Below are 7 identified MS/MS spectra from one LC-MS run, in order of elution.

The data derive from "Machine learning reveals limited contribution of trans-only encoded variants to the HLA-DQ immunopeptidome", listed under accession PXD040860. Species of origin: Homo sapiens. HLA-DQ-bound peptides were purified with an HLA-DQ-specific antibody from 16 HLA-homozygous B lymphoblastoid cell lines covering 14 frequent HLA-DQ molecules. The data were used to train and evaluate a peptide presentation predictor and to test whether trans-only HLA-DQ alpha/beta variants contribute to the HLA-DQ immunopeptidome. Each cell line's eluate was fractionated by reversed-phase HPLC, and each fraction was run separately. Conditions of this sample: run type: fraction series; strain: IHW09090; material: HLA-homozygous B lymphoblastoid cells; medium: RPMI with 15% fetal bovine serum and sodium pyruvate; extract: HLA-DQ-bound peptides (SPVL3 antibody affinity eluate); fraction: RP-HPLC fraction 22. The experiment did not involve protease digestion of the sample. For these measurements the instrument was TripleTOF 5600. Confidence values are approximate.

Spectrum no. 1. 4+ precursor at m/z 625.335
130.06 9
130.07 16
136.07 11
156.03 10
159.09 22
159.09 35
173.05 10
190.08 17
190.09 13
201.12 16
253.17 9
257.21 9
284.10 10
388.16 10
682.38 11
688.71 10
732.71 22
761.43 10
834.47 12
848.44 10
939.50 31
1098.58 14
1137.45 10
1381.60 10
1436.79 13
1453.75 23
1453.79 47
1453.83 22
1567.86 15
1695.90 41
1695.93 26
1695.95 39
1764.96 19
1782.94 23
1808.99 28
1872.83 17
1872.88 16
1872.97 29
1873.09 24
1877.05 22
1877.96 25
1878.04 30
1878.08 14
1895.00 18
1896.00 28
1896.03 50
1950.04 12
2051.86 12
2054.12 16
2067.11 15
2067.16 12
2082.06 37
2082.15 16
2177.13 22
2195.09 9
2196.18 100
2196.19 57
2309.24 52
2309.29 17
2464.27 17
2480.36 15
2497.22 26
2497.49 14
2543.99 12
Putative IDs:
1. LRAEQQRLKSQDLELSWNLNG 0.90
Peak labels:
* 190.08 = y2
* 1453.79 = b12
* 1695.90 = b14
* 1808.99 = b15
* 1896.03 = b16
* 2082.15 = b17
* 2196.18 = b18
* 1098.58 = b18++
* 732.71 = b18+++
* 2309.24 = b19
* 253.17 = b2-NH3
* 1436.79 = b12-NH3
* 1878.04 = b16-H2O
* 939.50 = b16-H2O++
* 2054.12 = a17
* 388.16 = internal SWN
* 159.09 = W immonium

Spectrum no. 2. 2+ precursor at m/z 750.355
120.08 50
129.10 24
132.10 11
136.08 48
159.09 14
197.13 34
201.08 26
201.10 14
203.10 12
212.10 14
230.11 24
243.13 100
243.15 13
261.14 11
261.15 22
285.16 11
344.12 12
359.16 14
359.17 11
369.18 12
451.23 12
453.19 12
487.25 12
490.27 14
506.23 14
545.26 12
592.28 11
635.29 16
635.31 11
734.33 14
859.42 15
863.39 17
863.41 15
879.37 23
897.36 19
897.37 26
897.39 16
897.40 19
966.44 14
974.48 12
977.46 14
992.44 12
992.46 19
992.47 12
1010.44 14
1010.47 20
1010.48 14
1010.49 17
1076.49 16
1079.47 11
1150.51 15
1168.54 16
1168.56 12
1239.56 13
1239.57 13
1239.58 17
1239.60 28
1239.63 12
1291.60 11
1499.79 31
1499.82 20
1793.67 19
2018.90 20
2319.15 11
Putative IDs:
1. FDKDGNGYISAAEL 0.90
Peak labels:
* 132.10 = y1
* 261.15 = y2
* 506.23 = b4
* 897.37 = b8
* 1010.47 = b9
* 1168.54 = b11
* 1239.56 = b12
* 977.46 = y10-NH3
* 879.37 = b8-H2O
* 992.44 = b9-H2O
* 1079.47 = b10-H2O
* 1150.51 = b11-H2O
* 359.16 = internal DKD
* 120.08 = F immonium
* 136.08 = Y immonium

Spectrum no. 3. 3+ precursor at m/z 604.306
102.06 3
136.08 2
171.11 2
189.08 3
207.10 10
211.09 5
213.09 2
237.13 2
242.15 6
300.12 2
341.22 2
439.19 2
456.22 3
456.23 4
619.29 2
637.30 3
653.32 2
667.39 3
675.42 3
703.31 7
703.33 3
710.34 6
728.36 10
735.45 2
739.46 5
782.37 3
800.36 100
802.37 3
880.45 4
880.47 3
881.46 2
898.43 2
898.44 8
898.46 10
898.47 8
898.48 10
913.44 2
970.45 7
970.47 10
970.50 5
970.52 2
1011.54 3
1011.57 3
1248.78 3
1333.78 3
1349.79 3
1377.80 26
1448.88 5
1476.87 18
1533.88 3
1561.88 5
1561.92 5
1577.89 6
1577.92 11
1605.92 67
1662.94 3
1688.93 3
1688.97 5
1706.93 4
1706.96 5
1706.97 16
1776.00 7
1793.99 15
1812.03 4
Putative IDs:
1. IQVDQSGLGLPSRDYY 0.90
Peak labels:
* 703.31 = y5
* 800.36 = y6
* 913.44 = y7
* 970.47 = y8
* 242.15 = b2
* 341.22 = b3
* 728.36 = b7
* 898.46 = b9
* 1011.54 = b10
* 653.32 = b6-H2O
* 710.34 = b7-H2O
* 880.45 = b9-H2O
* 456.22 = internal PSRD
* 136.08 = Y immonium
Likely also present: TPPRLVAPRFLEVETS, 3+, precursor 604.67. Ions: y2 207.10, b7 735.45, b12 1377.80, b13 1476.87, b14 1605.92, b15 1706.96

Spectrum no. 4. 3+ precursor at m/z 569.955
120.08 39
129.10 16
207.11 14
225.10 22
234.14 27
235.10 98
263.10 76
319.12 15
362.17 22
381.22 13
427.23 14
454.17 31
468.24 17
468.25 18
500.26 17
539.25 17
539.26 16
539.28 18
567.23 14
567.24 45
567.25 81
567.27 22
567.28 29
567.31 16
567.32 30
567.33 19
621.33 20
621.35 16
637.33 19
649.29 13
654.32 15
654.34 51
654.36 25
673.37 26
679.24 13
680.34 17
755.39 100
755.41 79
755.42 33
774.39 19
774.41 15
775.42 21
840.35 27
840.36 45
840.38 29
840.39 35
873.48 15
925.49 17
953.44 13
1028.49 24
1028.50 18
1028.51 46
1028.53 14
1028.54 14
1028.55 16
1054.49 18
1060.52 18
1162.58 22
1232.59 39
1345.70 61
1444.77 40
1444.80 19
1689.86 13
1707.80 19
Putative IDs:
1. SHDNIICGITSVSFSK 0.99
Peak labels:
* 381.22 = y3
* 468.25 = y4
* 567.32 = y5
* 654.34 = y6
* 755.39 = y7
* 925.49 = y9
* 1028.51 = y10
* 225.10 = b2
* 454.17 = b4
* 567.25 = b5
* 680.34 = b6
* 840.36 = b8
* 953.44 = b9
* 1054.49 = b10
* 129.10 = y1-H2O
* 637.33 = y6-NH3
* 539.26 = a5
* 120.08 = F immonium

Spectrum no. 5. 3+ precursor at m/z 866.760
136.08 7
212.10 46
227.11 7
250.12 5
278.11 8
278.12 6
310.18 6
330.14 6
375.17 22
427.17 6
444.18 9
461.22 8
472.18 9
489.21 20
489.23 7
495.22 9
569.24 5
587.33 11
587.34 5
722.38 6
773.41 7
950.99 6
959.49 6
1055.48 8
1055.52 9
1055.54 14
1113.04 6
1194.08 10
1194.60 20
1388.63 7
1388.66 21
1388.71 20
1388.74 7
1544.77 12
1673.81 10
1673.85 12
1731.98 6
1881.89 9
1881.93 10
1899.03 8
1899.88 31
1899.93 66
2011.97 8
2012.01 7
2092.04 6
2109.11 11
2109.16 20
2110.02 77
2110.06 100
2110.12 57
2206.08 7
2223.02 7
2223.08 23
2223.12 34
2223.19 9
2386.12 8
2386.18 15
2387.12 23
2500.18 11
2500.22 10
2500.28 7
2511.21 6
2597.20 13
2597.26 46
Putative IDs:
1. PNYNPLPEERPGGFAWGEGQRLGG 0.90
Peak labels:
* 587.33 = y6
* 773.41 = y8
* 959.49 = y9
* 1388.66 = y14
* 1544.77 = y15
* 1673.81 = y16
* 1899.93 = y18
* 2110.06 = y20
* 1055.54 = y20++
* 2387.12 = y22
* 1194.08 = y22++
* 212.10 = b2
* 375.17 = b3
* 489.21 = b4
* 2011.97 = b18
* 1881.89 = y18-H2O
* 2092.04 = y20-H2O
* 2206.08 = y21-H2O
* 472.18 = b4-NH3
* 569.24 = b5-NH3
* 461.22 = a4
* 136.08 = Y immonium

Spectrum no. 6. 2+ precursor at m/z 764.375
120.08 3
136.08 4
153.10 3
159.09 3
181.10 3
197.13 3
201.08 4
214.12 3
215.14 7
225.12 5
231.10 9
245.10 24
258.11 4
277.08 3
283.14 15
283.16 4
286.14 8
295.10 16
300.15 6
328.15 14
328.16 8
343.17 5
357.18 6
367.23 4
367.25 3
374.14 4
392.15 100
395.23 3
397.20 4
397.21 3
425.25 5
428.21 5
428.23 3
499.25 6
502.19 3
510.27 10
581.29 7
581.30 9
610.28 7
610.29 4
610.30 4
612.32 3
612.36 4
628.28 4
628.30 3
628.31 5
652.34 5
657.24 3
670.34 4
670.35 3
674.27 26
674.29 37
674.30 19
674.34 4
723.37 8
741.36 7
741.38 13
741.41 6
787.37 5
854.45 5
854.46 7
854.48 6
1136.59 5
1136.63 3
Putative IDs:
1. EIGLDAAALPGQPM[Oxidation]E 0.90
Peak labels:
* 295.10 = y2
* 392.15 = y3
* 674.29 = y6
* 787.37 = y7
* 300.15 = b3
* 670.34 = b7
* 741.38 = b8
* 854.46 = b9
* 1136.59 = b12
* 231.10 = y2-CH4SO
* 277.08 = y2-H2O
* 374.14 = y3-H2O
* 502.19 = y4-H2O
* 225.12 = b2-H2O
* 395.23 = b4-H2O
* 581.29 = b6-H2O
* 723.37 = b8-H2O
* 215.14 = a2
* 214.12 = internal AAA
* 245.10 = internal PM[Oxidation]
* 283.14 = internal PGQ
* 286.14 = internal GLD
* 357.18 = internal GLDA

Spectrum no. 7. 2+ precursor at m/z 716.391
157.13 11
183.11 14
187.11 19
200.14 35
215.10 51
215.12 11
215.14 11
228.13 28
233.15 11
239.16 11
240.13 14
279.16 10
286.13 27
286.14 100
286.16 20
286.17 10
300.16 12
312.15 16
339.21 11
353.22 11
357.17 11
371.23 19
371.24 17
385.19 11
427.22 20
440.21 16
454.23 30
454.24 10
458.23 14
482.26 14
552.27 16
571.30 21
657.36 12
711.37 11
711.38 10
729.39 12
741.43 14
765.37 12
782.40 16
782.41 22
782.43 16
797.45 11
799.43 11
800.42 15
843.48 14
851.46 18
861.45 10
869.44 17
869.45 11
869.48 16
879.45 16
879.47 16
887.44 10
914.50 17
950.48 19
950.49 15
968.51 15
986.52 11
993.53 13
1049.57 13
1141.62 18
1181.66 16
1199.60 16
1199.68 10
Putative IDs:
1. VDAITAGTASVVNLT 0.99
Peak labels:
* 233.15 = y2
* 861.45 = y9
* 215.10 = b2
* 286.14 = b3
* 571.30 = b6
* 729.39 = b8
* 800.42 = b9
* 887.44 = b10
* 986.52 = b11
* 215.14 = y2-H2O
* 914.50 = y10-H2O
* 1199.68 = y13-H2O
* 482.26 = b5-H2O
* 711.37 = b8-H2O
* 782.40 = b9-H2O
* 869.44 = b10-H2O
* 968.51 = b11-H2O
* 187.11 = a2